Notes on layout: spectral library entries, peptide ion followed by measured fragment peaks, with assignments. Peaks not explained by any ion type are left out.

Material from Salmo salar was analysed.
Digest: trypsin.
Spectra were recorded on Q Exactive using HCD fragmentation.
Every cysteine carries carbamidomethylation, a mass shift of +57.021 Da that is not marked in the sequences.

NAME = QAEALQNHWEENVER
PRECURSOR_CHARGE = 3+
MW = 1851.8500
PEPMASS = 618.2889
MZ           Abund        annotation
======================================
101.071      32.5         a1
102.055      58.8         imm E
110.072      99.1         imm H
159.092      50.2         imm W
172.108      39.0         a2
175.119      80.0         y1
182.092      56.9         b2-18
183.076      76.9         b2-17
200.103      21.5         b2
201.087      50.6         internal AE
242.150      15.4         internal LQ
252.109      21.0         internal NH
304.161      17.7         y2
311.135      20.7         b3-18
312.118      93.6         b3-17
382.173      29.8         b4-18
383.155      43.9         b4-17
403.232      13.6         y3
437.713      20.1         b8-18(2+)
495.252      15.9         b5-18
517.272      37.8         y4
549.751      36.9         y8(2+)
598.259      17.4         y9-17(2+)
606.777      17.0         y9(2+)
612.286      70.5         precursor-18(3+)
623.309      16.2         b6-18
646.314      46.3         y5
661.797      30.6         y10-18(2+)
662.291      60.9         y10-17(2+)
670.799      14.5         y10(2+)
727.343      35.8         y11(2+)
737.357      30.9         b7-18
762.864      37.2         y12(2+)
775.356      81.3         y6
818.376      15.5         y13-18(2+)
818.878      23.3         y13-17(2+)
827.385      17.2         y13(2+)
961.437      100.0        y7
1098.496     27.6         y8
1212.540     14.4         y9
$$$$
Confidence: confident, 99%

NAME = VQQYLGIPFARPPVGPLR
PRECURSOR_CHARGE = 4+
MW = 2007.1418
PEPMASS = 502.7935
MZ           Abund        annotation
======================================
101.071      5.0          imm Q
112.088      3.9          imm R-17
120.081      12.0         imm F
136.076      7.2          imm Y
158.092      2.7          y1-17
175.119      17.8         y1
217.134      18.9         internal PF-28
228.133      8.1          b2
245.129      5.5          internal PF
257.125      4.9          internal QQ
264.135      2.9          internal QY-28
292.130      2.5          internal QY
319.699      2.7          y6(2+)
334.177      3.5          internal YLG
356.194      4.5          b3
368.228      7.3          y7(2+)
375.211      4.5          internal FAR
402.908      33.7         y11(3+)
442.276      3.9          y4
472.267      5.5          internal PFAR
481.798      21.2         y9(2+)
519.257      3.8          b4
555.333      44.9         y10(2+)
595.348      5.1          y11-17(2+)
603.859      100.0        y11(2+)
661.366      2.5          a6
672.342      3.5          b6-17
688.909      2.5          y13(2+)
689.355      6.2          b6
735.451      18.0         y7
945.558      3.0          y9-17
$$$$
Confidence: confident, 99%

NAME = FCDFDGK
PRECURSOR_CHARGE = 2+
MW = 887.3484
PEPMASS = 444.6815
MZ           Abund        annotation
======================================
120.081      100.0        imm F
129.102      12.8         y1-18
130.086      3.6          y1-17
133.043      3.9          imm C(cam)
147.113      5.4          y1
186.123      5.6          y2-18
187.108      2.0          y2-17
204.134      27.4         y2
235.108      4.3          internal DF-28
263.103      2.7          internal DF
276.064      8.9          internal CD
308.106      4.3          b2
319.160      8.1          y3
423.133      4.3          b3
448.220      1.9          y4-18
466.230      8.3          y4
538.157      4.5          internal CDFD
581.256      12.3         y5
$$$$
Confidence: confident, 99%

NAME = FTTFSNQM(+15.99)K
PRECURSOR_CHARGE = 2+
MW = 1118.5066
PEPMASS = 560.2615
MZ           Abund        annotation
======================================
101.072      6.4          imm Q
120.081      100.0        imm F
129.102      28.0         y1-18
130.087      14.1         y1-17
147.113      15.9         y1
185.092      4.9          internal TT-18
203.102      4.5          internal TT
221.129      61.0         a2
230.149      3.7          y2-64
231.114      25.5         b2-18
249.123      13.7         b2
294.149      9.6          y2
332.161      9.9          b3-18
405.180      4.9          y3-17
427.201      5.7          y7-18(2+)
472.253      5.6          y4-64
536.249      3.8          y4
623.280      20.9         y5
706.349      9.0          y6-64
770.348      7.7          y6
807.402      19.1         y7-64
871.391      11.2         y7
972.443      6.8          y8
$$$$
Confidence: confident, 99%

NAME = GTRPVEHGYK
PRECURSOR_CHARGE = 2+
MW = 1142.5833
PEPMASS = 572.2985
MZ           Abund        annotation
======================================
110.072      24.8         imm H
112.088      3.7          imm R-17
129.102      34.7         y1-18
130.087      21.6         y1-17
136.076      16.6         imm Y
141.066      4.6          b2-18
147.113      34.1         y1
159.077      4.9          b2
195.087      6.3          internal HG
267.109      3.6          internal EH
287.183      2.8          a3
310.176      20.4         y2
315.176      15.6         b3
358.152      4.4          internal HGY
367.198      34.5         y3
389.204      41.4         b7(2+)
408.708      3.8          b8-18(2+)
417.714      100.0        b8(2+)
483.304      7.2          a5
486.244      3.1          y4-18
499.246      20.6         b9(2+)
504.253      12.8         y4
511.298      5.2          b5
563.292      19.3         precursor-18(2+)
612.344      9.6          a6
633.304      4.5          y5
640.341      37.0         b6
749.405      12.8         a7
777.396      16.2         b7
829.418      7.6          y7
834.423      18.2         b8
969.486      10.1         a9
997.478      9.8          b9
$$$$
Confidence: confident, 99%